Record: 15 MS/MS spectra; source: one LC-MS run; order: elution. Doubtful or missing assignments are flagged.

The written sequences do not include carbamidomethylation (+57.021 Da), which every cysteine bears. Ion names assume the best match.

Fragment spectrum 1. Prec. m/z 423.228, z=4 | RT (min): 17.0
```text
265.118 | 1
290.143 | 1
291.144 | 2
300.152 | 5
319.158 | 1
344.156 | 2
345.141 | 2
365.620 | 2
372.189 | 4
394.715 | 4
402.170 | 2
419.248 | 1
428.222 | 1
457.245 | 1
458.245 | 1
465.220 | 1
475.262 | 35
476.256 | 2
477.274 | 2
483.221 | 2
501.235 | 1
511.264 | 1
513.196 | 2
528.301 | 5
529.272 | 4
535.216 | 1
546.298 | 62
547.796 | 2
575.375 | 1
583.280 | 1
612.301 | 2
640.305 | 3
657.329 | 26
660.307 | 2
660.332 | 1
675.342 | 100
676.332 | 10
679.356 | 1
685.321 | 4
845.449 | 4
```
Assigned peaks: none
Suggested sequence: not identified

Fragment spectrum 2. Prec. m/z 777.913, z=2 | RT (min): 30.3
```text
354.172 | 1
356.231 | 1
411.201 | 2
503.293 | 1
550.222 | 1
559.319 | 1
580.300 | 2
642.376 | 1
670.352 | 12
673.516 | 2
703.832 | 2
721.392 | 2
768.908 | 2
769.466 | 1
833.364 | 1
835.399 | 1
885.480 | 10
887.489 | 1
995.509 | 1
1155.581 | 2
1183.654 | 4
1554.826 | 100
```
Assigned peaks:
| m/z | ion |
|---|---|
| 503.293 | y4 |
| 885.480 | y8 |
| 1183.654 | y11 |
| 670.352 | b7 |
| 995.509 | b10 |
| 354.172 | b4-18 |
| 411.201 | b5-18 |
| 768.908 | p-18^2 |
| 1554.826 | p |
Suggested sequence: GGKEGQLPVEGTINR
Probability correct: 90%
Modifications: none | Bond coverage: 4 of 14 | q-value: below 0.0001 | Order not shown by the fragments: G1-E4, G5-L7, P8-E10, T12-R15

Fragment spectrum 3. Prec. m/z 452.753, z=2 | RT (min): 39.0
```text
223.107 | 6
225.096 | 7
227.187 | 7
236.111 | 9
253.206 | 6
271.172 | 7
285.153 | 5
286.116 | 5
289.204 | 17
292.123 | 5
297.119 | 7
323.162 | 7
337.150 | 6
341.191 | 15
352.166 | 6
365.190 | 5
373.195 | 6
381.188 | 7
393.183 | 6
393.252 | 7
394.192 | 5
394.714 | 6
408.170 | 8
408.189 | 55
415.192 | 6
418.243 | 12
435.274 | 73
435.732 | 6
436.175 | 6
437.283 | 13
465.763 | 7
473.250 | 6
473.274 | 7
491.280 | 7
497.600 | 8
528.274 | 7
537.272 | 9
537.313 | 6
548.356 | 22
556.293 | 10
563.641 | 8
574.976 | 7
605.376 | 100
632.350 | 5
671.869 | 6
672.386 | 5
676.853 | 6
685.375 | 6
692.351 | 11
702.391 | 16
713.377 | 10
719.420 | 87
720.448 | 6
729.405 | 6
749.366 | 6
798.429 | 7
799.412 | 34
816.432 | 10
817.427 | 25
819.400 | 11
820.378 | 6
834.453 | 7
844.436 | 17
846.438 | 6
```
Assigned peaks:
| m/z | ion |
|---|---|
| 435.274 | y3 |
| 548.356 | y4 |
| 605.376 | y5 |
| 719.420 | y6 |
| 271.172 | y2-17 |
| 418.243 | y3-17 |
| 702.391 | y6-17 |
| 816.432 | y7-17 |
| 286.116 | internal-NNG |
Suggested sequence: ANNGLFIR
Probability correct: 99%
Modifications: none | Bond coverage: 4 of 7 | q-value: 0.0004 | Order not shown by the fragments: A1-N2, F6-R8

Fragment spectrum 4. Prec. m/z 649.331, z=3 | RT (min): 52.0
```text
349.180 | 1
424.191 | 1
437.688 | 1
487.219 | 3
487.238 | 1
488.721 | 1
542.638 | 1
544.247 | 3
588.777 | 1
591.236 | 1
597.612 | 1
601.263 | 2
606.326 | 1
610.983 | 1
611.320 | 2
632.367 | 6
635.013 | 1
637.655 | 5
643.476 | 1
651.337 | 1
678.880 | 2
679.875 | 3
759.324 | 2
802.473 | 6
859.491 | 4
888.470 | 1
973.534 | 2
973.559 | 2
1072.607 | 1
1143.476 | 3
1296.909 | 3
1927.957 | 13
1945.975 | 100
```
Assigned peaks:
| m/z | ion |
|---|---|
| 349.180 | y3 |
| 632.367 | y6 |
| 802.473 | y8 |
| 859.491 | y9 |
| 973.534 | y10 |
| 1072.607 | y11 |
| 678.880 | y13^2 |
| 610.983 | y18^3 |
| 437.688 | b8^2 |
| 487.219 | b9^2 |
| 544.247 | b10^2 |
| 601.263 | b12^2 |
| 611.320 | y18^3 M+1 |
Suggested sequence: DGSSKDFHVNGGIGLISSR
Probability correct: 90%
Modifications: none | Bond coverage: 9 of 18 | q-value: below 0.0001 | Order not shown by the fragments: G2-D6, F7-H8, G14-I16, S17-R19

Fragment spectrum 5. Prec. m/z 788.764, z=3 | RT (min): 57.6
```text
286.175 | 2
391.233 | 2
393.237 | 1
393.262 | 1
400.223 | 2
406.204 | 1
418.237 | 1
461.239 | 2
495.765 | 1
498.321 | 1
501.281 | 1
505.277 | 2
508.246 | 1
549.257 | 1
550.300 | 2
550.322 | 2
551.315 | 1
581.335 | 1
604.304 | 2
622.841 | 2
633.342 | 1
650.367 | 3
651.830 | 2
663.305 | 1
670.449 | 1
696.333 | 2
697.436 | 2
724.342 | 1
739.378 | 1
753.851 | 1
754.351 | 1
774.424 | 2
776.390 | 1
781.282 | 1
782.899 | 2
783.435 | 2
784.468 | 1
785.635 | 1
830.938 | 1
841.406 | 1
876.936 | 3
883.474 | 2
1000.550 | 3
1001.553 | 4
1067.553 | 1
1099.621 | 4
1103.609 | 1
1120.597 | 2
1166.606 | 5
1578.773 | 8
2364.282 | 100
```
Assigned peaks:
| m/z | ion |
|---|---|
| 581.335 | y5 |
| 1166.606 | y11 |
| 633.342 | y12^2 |
| 697.436 | b7 |
| 784.468 | b8 |
| 1000.550 | b10 |
| 1099.621 | b11 |
| 650.367 | b13^2 |
| 495.765 | y9-18^2 |
| 883.474 | b18-18^2 |
| 2364.282 | p |
| 1001.553 | b10 M+1 |
Suggested sequence: RGLGITVSSEVVTGSPDKSTFVK
Probability correct: 90%
Modifications: none | Bond coverage: 7 of 22 | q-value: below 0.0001 | Order not shown by the fragments: R1-V7, S9-E10, G14-K18, S19-K23

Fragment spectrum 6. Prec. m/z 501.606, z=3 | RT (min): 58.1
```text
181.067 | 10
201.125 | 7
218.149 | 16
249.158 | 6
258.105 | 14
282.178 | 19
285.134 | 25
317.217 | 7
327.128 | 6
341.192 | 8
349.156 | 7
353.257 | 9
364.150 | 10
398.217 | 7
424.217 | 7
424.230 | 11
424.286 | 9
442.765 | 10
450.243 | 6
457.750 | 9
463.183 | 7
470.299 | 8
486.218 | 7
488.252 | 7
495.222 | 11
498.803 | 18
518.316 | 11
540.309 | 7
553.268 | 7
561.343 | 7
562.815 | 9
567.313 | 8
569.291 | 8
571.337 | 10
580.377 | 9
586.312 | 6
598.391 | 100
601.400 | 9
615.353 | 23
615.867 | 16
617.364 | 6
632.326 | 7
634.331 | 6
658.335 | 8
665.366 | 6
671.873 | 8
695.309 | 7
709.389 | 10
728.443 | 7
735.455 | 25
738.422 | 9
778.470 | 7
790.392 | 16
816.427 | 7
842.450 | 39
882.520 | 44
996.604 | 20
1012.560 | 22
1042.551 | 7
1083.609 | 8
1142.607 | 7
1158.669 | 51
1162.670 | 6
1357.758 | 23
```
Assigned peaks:
| m/z | ion |
|---|---|
| 218.149 | y2 |
| 317.217 | y3 |
| 598.391 | y6 |
| 735.455 | y7 |
| 882.520 | y8 |
| 1158.669 | y10 |
| 615.353 | y11^2 |
| 201.125 | y2-17 |
| 327.128 | b4-18 |
| 634.331 | b12-18^2 |
| 258.105 | internal-GEA |
| 364.150 | internal-EAY |
| 398.217 | internal-IFH |
Suggested sequence: SGEAYIFHPIAVAK
Probability correct: 99%
Modifications: none | Bond coverage: 7 of 13 | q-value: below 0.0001 | Order not shown by the fragments: S1-E3, Y5-I6, P9-A11, A13-K14

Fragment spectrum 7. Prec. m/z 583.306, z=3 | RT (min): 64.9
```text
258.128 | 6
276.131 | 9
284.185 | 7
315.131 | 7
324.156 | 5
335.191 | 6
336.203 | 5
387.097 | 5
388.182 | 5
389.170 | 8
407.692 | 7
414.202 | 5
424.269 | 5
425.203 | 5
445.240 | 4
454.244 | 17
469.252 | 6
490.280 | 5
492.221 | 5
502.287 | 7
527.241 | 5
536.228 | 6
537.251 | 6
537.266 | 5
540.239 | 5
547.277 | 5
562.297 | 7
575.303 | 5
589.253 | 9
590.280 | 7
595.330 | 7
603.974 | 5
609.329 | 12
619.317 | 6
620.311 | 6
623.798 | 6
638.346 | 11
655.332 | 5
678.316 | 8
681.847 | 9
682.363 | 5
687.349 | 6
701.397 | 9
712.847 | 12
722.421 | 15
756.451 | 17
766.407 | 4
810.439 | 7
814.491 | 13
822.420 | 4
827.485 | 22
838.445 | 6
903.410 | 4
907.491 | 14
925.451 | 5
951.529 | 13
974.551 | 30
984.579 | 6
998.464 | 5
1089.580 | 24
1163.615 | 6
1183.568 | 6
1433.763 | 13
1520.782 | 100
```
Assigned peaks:
| m/z | ion |
|---|---|
| 756.451 | y6 |
| 827.485 | y7 |
| 974.551 | y8 |
| 1089.580 | y9 |
| 638.346 | y11^2 |
| 1433.763 | y13 |
| 1520.782 | y14 |
| 903.410 | b9-18 |
Suggested sequence: NLSASSVDFAVRPWAK
Probability correct: 90%
Modifications: none | Bond coverage: 7 of 15 | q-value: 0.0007 | Order not shown by the fragments: N1-L2, A4-S5, S6-V7, V11-K16

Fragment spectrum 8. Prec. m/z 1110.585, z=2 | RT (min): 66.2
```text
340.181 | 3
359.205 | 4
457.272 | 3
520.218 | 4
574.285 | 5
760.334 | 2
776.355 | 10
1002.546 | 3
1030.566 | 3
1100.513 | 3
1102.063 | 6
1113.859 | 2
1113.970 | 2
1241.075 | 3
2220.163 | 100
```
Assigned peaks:
| m/z | ion |
|---|---|
| 574.285 | y5 |
| 776.355 | y7 |
| 457.272 | b4 |
| 1030.566 | b9 |
| 1102.063 | p-17^2 |
| 2220.163 | p |
Suggested sequence: VTKQPLEYATISIMAPNDTK
Probability correct: 60%

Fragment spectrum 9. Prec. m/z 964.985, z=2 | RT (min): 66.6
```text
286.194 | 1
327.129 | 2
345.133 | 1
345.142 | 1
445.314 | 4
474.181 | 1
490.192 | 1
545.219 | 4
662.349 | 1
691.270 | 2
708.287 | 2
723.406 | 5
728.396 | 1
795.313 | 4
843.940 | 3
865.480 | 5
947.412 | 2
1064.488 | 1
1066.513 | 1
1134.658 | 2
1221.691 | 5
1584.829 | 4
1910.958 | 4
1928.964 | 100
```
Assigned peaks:
| m/z | ion |
|---|---|
| 445.314 | y4 |
| 723.406 | y6 |
| 865.480 | y8 |
| 1134.658 | y11 |
| 1221.691 | y12 |
| 728.396 | y14^2 |
| 1584.829 | y15 |
| 345.142 | b3 |
| 474.181 | b4 |
| 545.219 | b5 |
| 708.287 | b6 |
| 795.313 | b7 |
| 1064.488 | b10 |
| 327.129 | b3-18 |
| 691.270 | b6-17 |
| 947.412 | b9-18 |
| 1928.964 | p |
Suggested sequence: NETEAYSGLVAAYDKLGK
Probability correct: 90%
Modifications: none | Bond coverage: 8 of 17 | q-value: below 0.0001 | Order not shown by the fragments: N1-T3, G8-V10, Y13-D14, K15-K18

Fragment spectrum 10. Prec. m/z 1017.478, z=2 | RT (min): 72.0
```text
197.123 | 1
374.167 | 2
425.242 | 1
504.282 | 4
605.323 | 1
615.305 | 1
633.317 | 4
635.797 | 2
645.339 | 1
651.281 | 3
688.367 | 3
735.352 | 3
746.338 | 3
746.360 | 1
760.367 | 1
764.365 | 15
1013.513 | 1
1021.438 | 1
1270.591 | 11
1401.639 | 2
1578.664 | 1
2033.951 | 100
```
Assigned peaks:
| m/z | ion |
|---|---|
| 645.339 | y6 |
| 760.367 | y7 |
| 1013.513 | y10 |
| 1270.591 | y12 |
| 635.797 | y12^2 |
| 1401.639 | y13 |
| 504.282 | b5 |
| 633.317 | b6 |
| 764.365 | b7 |
| 1021.438 | b9 |
| 615.305 | b6-18 |
| 746.360 | b7-18 |
| 2033.951 | p |
Suggested sequence: LGLGYEMPCGPVDGMNPVK
Probability correct: 90%
Modifications: only the fixed ones | Bond coverage: 6 of 18 | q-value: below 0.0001 | Order not shown by the fragments: L1-Y5, P8-C9, G10-V12, G14-K19

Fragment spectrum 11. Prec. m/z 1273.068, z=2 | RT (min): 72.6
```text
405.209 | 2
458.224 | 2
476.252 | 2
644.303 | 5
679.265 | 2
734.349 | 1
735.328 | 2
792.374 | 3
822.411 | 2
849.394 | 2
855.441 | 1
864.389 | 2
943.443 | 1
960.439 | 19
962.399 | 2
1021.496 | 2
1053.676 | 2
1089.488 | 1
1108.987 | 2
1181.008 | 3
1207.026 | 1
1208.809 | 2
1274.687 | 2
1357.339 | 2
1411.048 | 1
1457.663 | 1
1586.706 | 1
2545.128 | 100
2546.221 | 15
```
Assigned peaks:
| m/z | ion |
|---|---|
| 405.209 | y4 |
| 476.252 | y5 |
| 735.328 | y8 |
| 960.439 | y11 |
| 1089.488 | y12 |
| 1108.987 | y21^2 |
| 1181.008 | y23^2 |
| 458.224 | b5 |
| 644.303 | b6 |
| 2545.128 | p |
Suggested sequence: LASGEWFGAYCLTEPGAGSDANSGK
Probability correct: 90%
Modifications: only the fixed ones | Bond coverage: 9 of 24 | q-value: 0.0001 | Order not shown by the fragments: L1-A2, S3-G4, F7-T13, P15-A17, G18-D20, N22-K25

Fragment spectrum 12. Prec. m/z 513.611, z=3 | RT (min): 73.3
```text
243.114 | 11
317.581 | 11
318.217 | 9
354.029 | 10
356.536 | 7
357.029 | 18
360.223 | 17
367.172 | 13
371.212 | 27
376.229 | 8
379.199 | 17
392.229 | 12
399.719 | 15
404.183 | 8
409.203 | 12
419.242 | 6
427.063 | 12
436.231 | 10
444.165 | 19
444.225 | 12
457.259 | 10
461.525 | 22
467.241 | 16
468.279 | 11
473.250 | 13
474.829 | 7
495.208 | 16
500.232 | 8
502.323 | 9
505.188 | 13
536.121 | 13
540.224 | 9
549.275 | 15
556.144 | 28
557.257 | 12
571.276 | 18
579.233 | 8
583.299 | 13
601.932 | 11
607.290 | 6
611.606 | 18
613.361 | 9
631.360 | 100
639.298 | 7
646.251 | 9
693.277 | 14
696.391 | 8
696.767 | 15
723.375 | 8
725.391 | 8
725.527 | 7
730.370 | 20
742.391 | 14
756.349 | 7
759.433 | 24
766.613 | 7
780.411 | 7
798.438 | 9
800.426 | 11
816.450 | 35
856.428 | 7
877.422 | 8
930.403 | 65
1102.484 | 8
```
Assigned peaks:
| m/z | ion |
|---|---|
| 502.323 | y4 |
| 631.360 | y5 |
| 759.433 | y6 |
| 816.450 | y7 |
| 723.375 | b6 |
| 780.411 | b7 |
| 613.361 | y5-18 |
| 742.391 | y6-17 |
| 371.212 | y6-18^2 |
| 798.438 | y7-18 |
| 399.719 | y7-18^2 |
| 473.250 | y8-18^2 |
Suggested sequence: DLHLPFGQEELIK
Probability correct: 90%
Modifications: none | Bond coverage: 4 of 12 | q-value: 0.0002 | Order not shown by the fragments: D1-F6, E10-K13

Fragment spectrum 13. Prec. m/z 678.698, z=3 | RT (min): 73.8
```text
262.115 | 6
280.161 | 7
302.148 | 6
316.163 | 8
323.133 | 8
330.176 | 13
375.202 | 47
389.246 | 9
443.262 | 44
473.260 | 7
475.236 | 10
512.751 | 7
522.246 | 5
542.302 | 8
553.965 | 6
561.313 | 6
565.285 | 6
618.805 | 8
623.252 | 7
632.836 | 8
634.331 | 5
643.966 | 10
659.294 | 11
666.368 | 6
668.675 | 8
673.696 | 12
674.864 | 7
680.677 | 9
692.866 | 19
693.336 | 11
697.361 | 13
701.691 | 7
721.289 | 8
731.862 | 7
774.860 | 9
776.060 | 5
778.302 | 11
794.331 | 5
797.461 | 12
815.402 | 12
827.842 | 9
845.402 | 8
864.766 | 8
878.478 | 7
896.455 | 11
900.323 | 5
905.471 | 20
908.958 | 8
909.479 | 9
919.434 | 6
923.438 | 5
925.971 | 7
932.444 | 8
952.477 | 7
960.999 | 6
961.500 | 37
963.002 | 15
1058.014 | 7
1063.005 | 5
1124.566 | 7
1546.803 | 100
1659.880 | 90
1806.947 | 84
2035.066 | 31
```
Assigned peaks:
| m/z | ion |
|---|---|
| 797.461 | y6 |
| 1546.803 | y12 |
| 1659.880 | y13 |
| 553.965 | y13^3 |
| 1806.947 | y14 |
| 960.999 | y15^2 |
| 375.202 | b3 |
| 632.836 | y10-18^2 |
| 952.477 | y15-17^2 |
| 634.331 | b5-17 |
Suggested sequence: LNFLYTQNDKINYFLK
Probability correct: 90%
Modifications: none | Bond coverage: 5 of 15 | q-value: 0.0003 | Order not shown by the fragments: Y5-K10, I11-K16

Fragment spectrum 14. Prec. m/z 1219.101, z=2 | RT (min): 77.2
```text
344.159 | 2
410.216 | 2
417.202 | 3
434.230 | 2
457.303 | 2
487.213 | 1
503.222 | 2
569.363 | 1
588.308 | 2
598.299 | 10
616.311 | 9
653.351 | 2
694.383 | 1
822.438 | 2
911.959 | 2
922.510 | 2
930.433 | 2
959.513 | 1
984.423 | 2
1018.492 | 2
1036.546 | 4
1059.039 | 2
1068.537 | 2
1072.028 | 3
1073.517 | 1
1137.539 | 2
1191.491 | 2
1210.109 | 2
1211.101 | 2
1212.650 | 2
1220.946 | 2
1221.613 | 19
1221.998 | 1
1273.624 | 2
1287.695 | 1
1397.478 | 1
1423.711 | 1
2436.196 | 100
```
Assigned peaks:
| m/z | ion |
|---|---|
| 434.230 | y4 |
| 694.383 | y6 |
| 822.438 | y7 |
| 1036.546 | y9 |
| 503.222 | b5 |
| 616.311 | b6 |
| 1073.517 | b11 |
| 417.202 | y4-17 |
| 1059.039 | y20-18^2 |
| 598.299 | b6-18 |
| 1210.109 | p-18^2 |
Suggested sequence: NGMISLPDTSGTNIDVQIFDTAK
Probability correct: 90%
Modifications: none | Bond coverage: 7 of 22 | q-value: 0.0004 | Order not shown by the fragments: N1-S5, P7-G11, T12-I14, D15-V16, I18-F19, D20-K23

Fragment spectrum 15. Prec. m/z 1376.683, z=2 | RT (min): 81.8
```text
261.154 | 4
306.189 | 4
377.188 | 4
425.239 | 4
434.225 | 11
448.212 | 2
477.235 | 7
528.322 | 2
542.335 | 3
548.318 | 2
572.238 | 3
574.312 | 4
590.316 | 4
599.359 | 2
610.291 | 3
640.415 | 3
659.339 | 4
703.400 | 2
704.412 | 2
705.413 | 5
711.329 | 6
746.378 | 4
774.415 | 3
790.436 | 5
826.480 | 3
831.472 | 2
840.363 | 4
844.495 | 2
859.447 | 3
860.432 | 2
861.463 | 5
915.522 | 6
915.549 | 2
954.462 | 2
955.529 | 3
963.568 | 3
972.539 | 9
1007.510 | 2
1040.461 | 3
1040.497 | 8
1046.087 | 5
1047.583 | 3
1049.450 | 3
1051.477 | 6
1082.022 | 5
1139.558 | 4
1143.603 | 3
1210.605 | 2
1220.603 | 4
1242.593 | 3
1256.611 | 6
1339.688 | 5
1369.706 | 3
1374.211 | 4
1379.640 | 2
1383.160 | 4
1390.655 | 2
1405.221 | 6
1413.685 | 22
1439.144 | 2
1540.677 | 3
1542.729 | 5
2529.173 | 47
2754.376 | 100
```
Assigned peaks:
| m/z | ion |
|---|---|
| 434.225 | y4 |
| 711.329 | y6 |
| 840.363 | y7 |
| 1040.497 | y9 |
| 1413.685 | y12 |
| 1542.729 | y13 |
| 1082.022 | y19^2 |
| 477.235 | b4 |
| 590.316 | b5 |
| 703.400 | b6 |
| 790.436 | b7 |
| 1047.583 | b10 |
| 1339.688 | b12 |
| 859.447 | b8-18 |
| 972.539 | b9-18 |
Suggested sequence: EIAYLLSSIGYEPYISLENYETGK
Probability correct: 90%
Modifications: none | Bond coverage: 11 of 23 | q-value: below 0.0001 | Order not shown by the fragments: E1-Y4, S8-G10, P13-I15, S16-L17, N19-Y20, E21-K24

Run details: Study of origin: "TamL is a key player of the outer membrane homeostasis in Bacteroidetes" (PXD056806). Biological source: Flavobacterium johnsoniae. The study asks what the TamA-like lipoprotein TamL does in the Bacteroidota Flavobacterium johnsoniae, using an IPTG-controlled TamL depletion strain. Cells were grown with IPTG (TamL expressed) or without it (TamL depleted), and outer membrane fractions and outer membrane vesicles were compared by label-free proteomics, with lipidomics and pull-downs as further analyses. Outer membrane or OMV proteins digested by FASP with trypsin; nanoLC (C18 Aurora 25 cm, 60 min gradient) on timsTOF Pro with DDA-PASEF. Sample details: medium: CYE medium. The enzyme used for digestion was trypsin. Data acquired on timsTOF Pro.